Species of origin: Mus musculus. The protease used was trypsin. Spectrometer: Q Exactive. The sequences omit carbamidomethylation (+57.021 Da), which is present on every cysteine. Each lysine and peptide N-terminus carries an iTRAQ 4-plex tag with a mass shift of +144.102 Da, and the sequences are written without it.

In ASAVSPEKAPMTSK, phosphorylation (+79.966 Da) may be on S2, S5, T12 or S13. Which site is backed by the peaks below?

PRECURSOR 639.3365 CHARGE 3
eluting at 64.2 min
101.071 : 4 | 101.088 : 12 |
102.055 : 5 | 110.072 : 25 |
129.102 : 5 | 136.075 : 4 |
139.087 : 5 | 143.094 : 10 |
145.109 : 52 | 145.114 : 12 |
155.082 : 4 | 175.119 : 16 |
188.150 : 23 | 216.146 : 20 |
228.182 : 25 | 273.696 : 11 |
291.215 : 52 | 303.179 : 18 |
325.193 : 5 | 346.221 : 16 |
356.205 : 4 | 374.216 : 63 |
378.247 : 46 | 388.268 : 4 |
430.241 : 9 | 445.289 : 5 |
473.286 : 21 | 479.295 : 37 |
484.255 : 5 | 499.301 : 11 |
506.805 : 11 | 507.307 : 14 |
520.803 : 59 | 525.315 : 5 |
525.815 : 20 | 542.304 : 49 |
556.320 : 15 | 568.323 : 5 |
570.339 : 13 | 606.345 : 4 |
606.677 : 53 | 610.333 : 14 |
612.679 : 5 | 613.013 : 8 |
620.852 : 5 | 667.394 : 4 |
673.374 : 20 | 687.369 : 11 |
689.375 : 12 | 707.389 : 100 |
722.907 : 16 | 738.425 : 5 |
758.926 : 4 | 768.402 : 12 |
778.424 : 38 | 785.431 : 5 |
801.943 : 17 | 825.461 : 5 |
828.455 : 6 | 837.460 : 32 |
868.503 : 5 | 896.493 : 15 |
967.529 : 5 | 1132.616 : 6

The observation of b2 at 303.179, b3 at 374.216 and b4 at 473.286 is consistent with S5 and inconsistent with S2. S5, not T12, is consistent with y3 at 479.295, y5 at 707.389 and y6 at 778.424. Agreement with y2 at 378.247, y5 at 707.389 and y6 at 778.424 is found for S5 but not for S13. It sits on S5: ASAVS[Phospho]PEKAPMTSK.

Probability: 99%
Ions assigned: imm. E (102.055), whole tag (145.109), a1 (188.150), b1 (216.146), y1 (291.215), b2 (303.179), a3 (346.221), b3-18 (356.205), b3 (374.216), y2 (378.247), a4 (445.289), b4 (473.286), y3 (479.295), internal-PEK (499.301), b8-98(2+) (520.803), y7(2+) (525.815), b5-98 (542.304), b9-98(2+) (556.320), internal-PEKA (570.339), precursor-98(3+) (606.677), y4 (610.333), internal-PEKAP (667.394), y10-98(2+) (673.374), y5-18 (689.375), y5 (707.389), y11-98(2+) (722.907), b7-98 (768.402), y6 (778.424), y13-98(2+) (801.943)